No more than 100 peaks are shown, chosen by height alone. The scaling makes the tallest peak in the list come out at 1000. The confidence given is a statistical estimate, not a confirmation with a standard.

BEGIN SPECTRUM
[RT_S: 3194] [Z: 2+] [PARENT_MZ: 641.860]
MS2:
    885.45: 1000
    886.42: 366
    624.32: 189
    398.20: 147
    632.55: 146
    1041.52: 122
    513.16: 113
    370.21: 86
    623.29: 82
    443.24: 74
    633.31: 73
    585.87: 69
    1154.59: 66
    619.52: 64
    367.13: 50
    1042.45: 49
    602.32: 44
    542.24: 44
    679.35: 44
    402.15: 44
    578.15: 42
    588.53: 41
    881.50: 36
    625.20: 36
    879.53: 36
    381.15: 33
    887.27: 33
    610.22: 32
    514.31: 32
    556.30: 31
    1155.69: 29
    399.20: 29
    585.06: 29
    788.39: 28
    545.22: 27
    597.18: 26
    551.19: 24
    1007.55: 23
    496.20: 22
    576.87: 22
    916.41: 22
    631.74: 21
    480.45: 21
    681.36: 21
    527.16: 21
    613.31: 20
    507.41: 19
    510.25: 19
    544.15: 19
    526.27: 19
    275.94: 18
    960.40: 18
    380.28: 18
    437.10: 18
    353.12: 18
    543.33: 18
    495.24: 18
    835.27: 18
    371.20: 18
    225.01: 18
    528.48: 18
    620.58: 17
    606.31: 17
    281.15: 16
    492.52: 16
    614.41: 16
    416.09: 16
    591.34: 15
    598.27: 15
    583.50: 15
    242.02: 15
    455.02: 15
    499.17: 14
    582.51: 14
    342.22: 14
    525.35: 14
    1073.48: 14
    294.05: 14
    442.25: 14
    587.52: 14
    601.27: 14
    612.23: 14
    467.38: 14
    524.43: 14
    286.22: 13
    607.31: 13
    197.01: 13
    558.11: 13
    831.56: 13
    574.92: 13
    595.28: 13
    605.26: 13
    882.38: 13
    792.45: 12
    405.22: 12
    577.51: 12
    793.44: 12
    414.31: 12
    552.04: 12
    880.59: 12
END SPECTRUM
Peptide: KLGVPGEAELGGR - 99%
Theoretical neutral mass: 1281.7041 Da
Matched intensity: 53%
Backbone bonds with an ion: 6 of 12
From protein: Thioredoxin reductase (HNR31_002527, A0A7V9Z7Z9)
Neutral mass: 1281.705 Da
Residues the ladder does not order: G3-V4, G6-E7, A8-E9, L10-R13
Peaks accounted for:
a4 370.21
b4-NH3 381.15
b4 398.20
b4 M+1 399.20
y4 402.15
y9++ 443.24
y6 602.32
precursor-H2O++ 632.55
b7 681.36
y8 788.39
b9 881.50
b9 M+1 882.38
y9 885.45
y9 M+1 886.42
y11 1041.52
y11 M+1 1042.45
y12 1154.59
y12 M+1 1155.69

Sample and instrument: In terms of species, the sample is from Thermaerobacillus caldiproteolyticus. Sample details: strain: 1A02591; material: culture supernatant (secretome); medium: casein medium (0.3% casein, 0.2% yeast extract, artificial seawater, pH 7.5); time: 12 h growth at 55°C; extract: TCA/acetone precipitated proteins, trypsin digest; genome: JAEILW000000000. Proteins were digested with trypsin. Mass spectrometer LTQ Orbitrap Elite, fragmentation CID. Fragment masses are of low resolution, good to about 0.5 m/z.